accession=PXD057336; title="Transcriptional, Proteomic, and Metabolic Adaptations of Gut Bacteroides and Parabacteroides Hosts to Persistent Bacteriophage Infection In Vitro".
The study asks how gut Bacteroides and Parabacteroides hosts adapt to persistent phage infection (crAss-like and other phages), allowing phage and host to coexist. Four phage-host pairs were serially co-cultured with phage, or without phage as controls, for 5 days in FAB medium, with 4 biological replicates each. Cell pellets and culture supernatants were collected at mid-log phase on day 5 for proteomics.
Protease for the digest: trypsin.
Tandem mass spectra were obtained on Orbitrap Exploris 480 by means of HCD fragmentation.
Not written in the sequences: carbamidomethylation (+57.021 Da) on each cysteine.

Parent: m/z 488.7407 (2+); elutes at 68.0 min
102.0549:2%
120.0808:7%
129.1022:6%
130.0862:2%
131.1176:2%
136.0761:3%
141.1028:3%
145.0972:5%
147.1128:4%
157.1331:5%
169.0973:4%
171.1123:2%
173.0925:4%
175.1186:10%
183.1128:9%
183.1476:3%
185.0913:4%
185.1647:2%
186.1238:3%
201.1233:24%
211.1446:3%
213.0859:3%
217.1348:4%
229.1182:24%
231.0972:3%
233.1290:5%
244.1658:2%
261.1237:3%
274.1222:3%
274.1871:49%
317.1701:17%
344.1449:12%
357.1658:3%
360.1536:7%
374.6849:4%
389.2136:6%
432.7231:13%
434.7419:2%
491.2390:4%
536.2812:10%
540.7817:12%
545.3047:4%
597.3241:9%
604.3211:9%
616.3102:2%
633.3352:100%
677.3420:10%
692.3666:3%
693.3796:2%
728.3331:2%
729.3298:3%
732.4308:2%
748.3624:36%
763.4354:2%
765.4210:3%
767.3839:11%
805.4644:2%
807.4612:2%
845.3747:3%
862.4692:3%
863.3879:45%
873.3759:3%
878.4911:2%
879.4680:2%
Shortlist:
  IDDPFDVR (confidence 99%)
Monoisotopic mass: 975.4662 Da
Precursor mass error: +0.7 ppm
Matched intensity: 66%
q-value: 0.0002
Neutral mass: 975.467 Da
Residues the ladder does not order: none
Explained peaks: [(120.0808, "imm F"), (175.1186, "y1"), (185.0913, "int DP-CO"), (201.1233, "a2"), (213.0859, "int DP"), (229.1182, "b2"), (274.1871, "y2"), (317.1701, "y5++"), (344.1449, "b3"), (360.1536, "int DPF"), (374.6849, "y6++"), (389.2136, "y3"), (536.2812, "y4"), (616.3102, "y5-NH3"), (633.3352, "y5"), (748.3624, "y6"), (845.3747, "y7-H2O"), (863.3879, "y7")]